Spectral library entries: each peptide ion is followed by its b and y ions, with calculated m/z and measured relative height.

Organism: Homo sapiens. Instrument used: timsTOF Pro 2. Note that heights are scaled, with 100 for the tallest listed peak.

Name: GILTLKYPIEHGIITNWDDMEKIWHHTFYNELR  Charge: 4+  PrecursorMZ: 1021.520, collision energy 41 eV
288.203: 71 "y2"
498.329: 16 "b5"
540.267: 33 "y8++"
626.424: 71 "b6"
701.836: 35 "y10++"
758.378: 15 "y11++"
774.961: 29 "b14++"
841.420: 44 "y6"
882.506: 87 "b16++"
942.468: 31 "y7"
952.467: 31 "y14++"
1009.981: 29 "y15++"
1079.527: 100 "y8"
1128.666: 72 "b10"
1160.534: 33 "y17++"
1216.586: 37 "y9"
1268.079: 41 "y19++"
1402.665: 67 "y10"

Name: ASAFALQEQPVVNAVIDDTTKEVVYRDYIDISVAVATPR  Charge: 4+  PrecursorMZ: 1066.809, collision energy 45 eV
230.114: 38 "b3"
357.219: 100 "y7++"
373.219: 34 "y3"
377.182: 65 "b4"
448.219: 63 "b5"
543.325: 47 "y5"
561.303: 35 "b6"
614.362: 94 "y6"
689.362: 41 "b7"
818.404: 50 "b8"
913.547: 38 "y9"
919.494: 31 "y16++"
946.463: 66 "b9"
969.028: 19 "y17++"
1033.549: 47 "y18++"
1142.584: 51 "b11"
1164.589: 93 "b22++"
1419.748: 79 "y13"
1455.266: 32 "y26++"
1480.754: 50 "b27++"
1512.288: 19 "y27++"
1659.883: 74 "y30++"

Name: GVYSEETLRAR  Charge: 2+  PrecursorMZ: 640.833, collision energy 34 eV
320.160: 100 "b3"
407.193: 54 "b4"
616.389: 33 "y5"
665.278: 32 "b6"
766.325: 19 "b7"
879.409: 43 "b8"
1106.548: 19 "b10"
1124.569: 17 "y9"

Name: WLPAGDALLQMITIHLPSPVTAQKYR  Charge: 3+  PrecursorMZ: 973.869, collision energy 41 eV
300.171: 16 "b2"
481.775: 73 "y8++"
573.817: 38 "y10++"
594.336: 67 "y4"
630.359: 39 "y11++"
755.430: 39 "y13++"
766.421: 33 "y6"
862.496: 61 "y15++"
887.490: 25 "b16++"
928.017: 17 "y16++"
937.514: 34 "b9"
962.542: 34 "y8"
992.046: 52 "y17++"
1048.588: 80 "y18++"
1049.574: 75 "y9"
1140.648: 42 "y20++"
1146.627: 67 "y10"
1226.673: 39 "y22++"
1227.664: 31 "b23++"
1262.191: 36 "y23++"
1310.718: 100 "y24++"
1367.260: 31 "y25++"
1396.770: 16 "y12"
1410.745: 16 "b13"

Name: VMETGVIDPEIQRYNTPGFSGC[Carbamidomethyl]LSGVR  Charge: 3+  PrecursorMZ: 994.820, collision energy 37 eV
231.116: 61 "b2"
360.159: 37 "b3"
461.206: 21 "b4"
518.228: 22 "b5"
568.779: 51 "y11++"
617.296: 54 "b6"
619.303: 9 "y12++"
691.356: 32 "y6"
730.380: 20 "b7"
748.377: 39 "y7"
835.907: 42 "y15++"
845.407: 26 "b8"
873.430: 9 "b15++"
923.954: 19 "b16++"
1039.499: 10 "y10"
1069.526: 100 "y19++"
1071.503: 18 "b10"
1074.525: 38 "b19++"
1118.041: 20 "b20++"
1127.039: 40 "y20++"
1136.552: 54 "y11"
1183.582: 68 "y21++"
1184.587: 53 "b11"
1233.116: 11 "y22++"
1237.599: 45 "y12"
1261.626: 41 "y23++"
1312.150: 68 "y24++"
1312.645: 55 "b12"
1376.672: 11 "y25++"